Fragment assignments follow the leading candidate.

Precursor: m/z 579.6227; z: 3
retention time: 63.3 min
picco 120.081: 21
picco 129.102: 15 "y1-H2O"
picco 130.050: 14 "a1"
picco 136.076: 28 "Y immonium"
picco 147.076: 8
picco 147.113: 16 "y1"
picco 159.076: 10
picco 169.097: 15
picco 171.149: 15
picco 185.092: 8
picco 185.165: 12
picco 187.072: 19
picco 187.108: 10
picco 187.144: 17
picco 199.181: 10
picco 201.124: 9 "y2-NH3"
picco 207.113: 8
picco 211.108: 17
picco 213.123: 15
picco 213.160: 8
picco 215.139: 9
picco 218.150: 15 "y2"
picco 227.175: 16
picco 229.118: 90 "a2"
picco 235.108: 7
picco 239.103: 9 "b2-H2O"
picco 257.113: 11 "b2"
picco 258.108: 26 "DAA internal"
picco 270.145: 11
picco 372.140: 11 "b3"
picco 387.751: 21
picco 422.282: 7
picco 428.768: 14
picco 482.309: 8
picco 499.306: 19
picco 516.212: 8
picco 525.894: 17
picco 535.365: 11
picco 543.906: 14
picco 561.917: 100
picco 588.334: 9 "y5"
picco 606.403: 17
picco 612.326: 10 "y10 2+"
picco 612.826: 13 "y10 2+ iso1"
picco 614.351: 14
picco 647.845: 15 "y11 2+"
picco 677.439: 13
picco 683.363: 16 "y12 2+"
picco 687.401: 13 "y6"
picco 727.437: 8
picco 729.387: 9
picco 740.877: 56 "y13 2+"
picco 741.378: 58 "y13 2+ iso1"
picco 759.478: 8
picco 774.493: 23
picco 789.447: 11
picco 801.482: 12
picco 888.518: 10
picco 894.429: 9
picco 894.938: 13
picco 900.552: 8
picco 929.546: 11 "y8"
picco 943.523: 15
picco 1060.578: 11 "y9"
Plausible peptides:
1) [Acetyl]-DVDAAYMNKVELQAK - 99%
Mods: acetylation on the N-terminus
Theoretical neutral mass: 1735.8451 Da
Error: +0.7 ppm
Matched intensity: 42%
Bonds covered: 10 of 14

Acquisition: The sample was sourced from Homo sapiens. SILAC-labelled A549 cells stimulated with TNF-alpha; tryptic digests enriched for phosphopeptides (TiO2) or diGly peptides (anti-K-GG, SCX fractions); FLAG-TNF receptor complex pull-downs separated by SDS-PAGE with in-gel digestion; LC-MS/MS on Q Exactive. Experimental condition: strain: A549; material: cells; treatment: TNF-alpha; extract: FLAG-TNF receptor complex pull-down, in-gel digestion; method: SILAC labelling; fraction: 7. Peptides were generated by digestion with trypsin. The data were collected using HCD fragmentation.